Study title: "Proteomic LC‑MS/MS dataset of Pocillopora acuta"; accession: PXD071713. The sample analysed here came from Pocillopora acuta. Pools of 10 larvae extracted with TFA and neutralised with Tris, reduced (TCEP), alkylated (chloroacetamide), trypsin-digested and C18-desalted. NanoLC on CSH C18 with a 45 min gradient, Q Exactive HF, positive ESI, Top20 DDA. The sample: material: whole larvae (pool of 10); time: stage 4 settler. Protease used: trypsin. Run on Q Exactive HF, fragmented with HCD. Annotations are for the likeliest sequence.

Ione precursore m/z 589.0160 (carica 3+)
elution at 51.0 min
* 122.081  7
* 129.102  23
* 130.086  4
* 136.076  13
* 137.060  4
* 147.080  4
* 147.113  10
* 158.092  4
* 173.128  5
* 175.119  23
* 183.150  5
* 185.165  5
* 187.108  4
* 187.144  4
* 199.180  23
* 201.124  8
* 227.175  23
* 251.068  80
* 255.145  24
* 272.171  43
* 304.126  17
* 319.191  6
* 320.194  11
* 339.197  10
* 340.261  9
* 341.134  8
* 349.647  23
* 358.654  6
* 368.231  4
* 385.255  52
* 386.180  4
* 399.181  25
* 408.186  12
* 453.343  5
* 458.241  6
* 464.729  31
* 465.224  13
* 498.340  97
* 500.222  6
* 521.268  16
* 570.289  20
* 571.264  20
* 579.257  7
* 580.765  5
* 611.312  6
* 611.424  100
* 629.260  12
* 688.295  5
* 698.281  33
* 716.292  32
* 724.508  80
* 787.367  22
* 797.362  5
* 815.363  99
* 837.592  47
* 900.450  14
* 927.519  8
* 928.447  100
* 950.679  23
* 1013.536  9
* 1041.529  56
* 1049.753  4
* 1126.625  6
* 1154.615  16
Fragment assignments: 175.119 is y1, 272.171 is y2, 385.255 is y3, 498.340 is y4, 611.424 is y5, 724.508 is y6, 837.592 is y7, 950.679 is y8, 1049.753 is y9, 386.180 is b4, 500.222 is b5, 629.260 is b6, 716.292 is b7, 358.654 is b7++, 815.363 is b8, 408.186 is b8++, 928.447 is b9, 464.729 is b9++, 1041.529 is b10, 521.268 is b10++, 1154.615 is b11, 158.092 is y1-NH3, 255.145 is y2-NH3, 368.231 is y3-NH3, 698.281 is b7-H2O, 349.647 is b7-H2O++, 797.362 is b8-H2O, 399.181 is b8-H2O++, 787.367 is a8, 900.450 is a9, 1013.536 is a10, 1126.625 is a11, 187.108 is int. SV, 199.180 is int. LL-CO, 227.175 is int. LL, 340.261 is int. LLL, 453.343 is int. LLLL
Interpretation: RGGDNESVLLLLLIPR, almost certain, 99%
Modifications: none
Molecular formula: C78H137N23O23
Error: +0.2 ppm
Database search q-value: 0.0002
Precursor neutral mass: 1764.026 Da
Order not fixed by the main ion series: R1-D4